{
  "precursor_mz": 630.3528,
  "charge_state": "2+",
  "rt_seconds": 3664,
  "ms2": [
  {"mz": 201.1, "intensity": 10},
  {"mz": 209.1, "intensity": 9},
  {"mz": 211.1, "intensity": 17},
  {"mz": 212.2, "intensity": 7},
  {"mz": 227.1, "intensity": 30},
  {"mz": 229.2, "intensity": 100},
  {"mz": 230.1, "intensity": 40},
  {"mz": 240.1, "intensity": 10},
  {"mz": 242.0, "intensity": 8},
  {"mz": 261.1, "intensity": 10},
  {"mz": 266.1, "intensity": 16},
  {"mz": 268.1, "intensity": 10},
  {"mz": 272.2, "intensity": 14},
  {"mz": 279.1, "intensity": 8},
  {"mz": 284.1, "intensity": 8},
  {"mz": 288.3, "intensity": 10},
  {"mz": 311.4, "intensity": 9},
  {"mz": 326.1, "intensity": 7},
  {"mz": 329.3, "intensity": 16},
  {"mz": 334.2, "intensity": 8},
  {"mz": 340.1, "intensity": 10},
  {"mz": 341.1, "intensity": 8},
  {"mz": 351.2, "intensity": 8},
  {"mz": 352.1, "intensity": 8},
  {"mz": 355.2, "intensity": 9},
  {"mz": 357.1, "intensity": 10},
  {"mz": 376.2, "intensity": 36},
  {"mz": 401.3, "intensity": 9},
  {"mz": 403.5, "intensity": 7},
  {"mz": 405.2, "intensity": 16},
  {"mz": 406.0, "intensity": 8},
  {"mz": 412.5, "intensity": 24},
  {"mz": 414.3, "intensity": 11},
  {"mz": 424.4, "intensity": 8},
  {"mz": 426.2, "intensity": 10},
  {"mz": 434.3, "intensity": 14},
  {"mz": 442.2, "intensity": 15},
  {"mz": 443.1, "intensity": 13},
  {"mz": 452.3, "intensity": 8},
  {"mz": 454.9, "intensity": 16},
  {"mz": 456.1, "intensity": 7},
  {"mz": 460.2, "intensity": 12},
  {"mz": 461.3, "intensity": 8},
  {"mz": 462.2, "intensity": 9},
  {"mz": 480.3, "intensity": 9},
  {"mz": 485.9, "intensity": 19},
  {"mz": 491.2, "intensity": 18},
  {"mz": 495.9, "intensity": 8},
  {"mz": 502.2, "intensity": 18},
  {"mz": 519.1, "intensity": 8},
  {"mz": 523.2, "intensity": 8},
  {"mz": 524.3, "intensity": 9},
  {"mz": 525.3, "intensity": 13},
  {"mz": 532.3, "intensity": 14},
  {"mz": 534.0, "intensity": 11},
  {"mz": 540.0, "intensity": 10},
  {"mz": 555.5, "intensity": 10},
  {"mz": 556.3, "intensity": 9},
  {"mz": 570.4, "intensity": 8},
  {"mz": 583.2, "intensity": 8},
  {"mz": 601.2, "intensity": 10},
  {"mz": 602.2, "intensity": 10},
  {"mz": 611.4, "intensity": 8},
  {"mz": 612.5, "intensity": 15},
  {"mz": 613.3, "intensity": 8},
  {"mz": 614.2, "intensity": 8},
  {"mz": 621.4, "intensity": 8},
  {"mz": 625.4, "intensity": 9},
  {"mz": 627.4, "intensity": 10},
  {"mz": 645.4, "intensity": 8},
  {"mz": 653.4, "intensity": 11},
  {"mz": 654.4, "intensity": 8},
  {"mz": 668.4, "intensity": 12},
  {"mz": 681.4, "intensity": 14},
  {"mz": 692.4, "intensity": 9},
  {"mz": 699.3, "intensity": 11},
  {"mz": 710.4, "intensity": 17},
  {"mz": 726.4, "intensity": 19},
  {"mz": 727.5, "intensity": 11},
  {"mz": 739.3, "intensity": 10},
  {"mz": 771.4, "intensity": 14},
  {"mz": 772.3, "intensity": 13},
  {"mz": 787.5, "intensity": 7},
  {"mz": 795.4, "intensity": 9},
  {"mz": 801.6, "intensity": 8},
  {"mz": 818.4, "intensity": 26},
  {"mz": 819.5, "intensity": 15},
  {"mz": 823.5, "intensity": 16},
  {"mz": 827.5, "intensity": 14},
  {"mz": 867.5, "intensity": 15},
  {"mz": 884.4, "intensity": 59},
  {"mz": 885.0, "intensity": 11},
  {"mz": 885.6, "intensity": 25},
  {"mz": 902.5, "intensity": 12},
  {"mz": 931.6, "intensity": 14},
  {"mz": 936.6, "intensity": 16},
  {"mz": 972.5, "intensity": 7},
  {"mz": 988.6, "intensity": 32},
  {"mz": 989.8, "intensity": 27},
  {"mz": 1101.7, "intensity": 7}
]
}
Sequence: SALGLKEQGPLF - 99%
PTMs: none
Molecular formula: C58H94N14O17
Monoisotopic mass: 1258.6921 Da
Precursor mass error: -0.9 ppm
Matched intensity: 23%
Bonds covered: 8 of 11
Measured neutral mass: 1258.691 Da
Stretches of unproven order: S1-A2, E7-Q8, L11-F12
Explained peaks: 884.4 b9, 376.2 y3, 988.6 y9, 818.4 y7, 329.3 b4, 819.5 y7 iso1, 867.5 b9-NH3, 442.2 b5, 681.4 b7-H2O, 931.6 y8, 827.5 b8, 272.2 b3, 414.3 a5 or b8(2+), 261.1 y2-H2O, 570.4 b6, 279.1 y2, 621.4 precursor-H2O(2+), 1101.7 y10

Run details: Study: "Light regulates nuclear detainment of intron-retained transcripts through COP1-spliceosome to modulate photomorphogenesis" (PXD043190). Organism(s): Arabidopsis thaliana. Sample details: genotype: DCS5 overexpression (YFP tag); treatment: immunoprecipitation bait DCS5 (YFP tag). The protease used was trypsin. Data were collected with HCD fragmentation on Orbitrap Fusion. The fragment scans are low resolution (about ±0.5 m/z).